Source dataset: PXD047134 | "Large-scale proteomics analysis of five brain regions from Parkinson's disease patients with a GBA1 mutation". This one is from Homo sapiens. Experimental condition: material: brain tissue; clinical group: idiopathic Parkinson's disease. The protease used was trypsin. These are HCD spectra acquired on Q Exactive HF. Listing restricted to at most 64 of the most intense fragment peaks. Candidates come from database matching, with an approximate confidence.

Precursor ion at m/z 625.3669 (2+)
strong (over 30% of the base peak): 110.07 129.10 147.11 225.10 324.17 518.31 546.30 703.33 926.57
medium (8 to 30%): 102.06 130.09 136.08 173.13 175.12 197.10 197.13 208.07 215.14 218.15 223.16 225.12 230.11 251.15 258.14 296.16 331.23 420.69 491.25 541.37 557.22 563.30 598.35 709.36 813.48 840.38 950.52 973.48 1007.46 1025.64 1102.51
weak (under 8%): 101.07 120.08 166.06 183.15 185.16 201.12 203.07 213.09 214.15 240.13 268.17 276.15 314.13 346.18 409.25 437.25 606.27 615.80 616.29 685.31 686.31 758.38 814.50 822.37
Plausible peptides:
#1 SHVLGSQPILAK 99%
Elemental formula: C56H96N16O16; Calculated mass: 1248.7190 Da; Share of listed intensity explained: 49%; Bond coverage: 7 of 11; Source protein: Reticulon-3 (RTN3, O95197); Organism: Homo sapiens
Assignments: 147.11 (y_1); 218.15 (y_2); 331.23 (y_3); 541.37 (y_5); 813.48 (y_8); 926.57 (y_9); 1025.64 (y_10); 225.10 (b_2); 324.17 (b_3); 437.25 (b_4); 709.36 (b_7); 129.10 (y_1-H2O); 130.09 (y_1-NH3); 201.12 (y_2-NH3); 346.18 (b_7-H2O++); 197.10 (a_2); 240.13 (LGS-H2O internal); 258.14 (LGS internal); 101.07 (imm Q); 110.07 (imm H)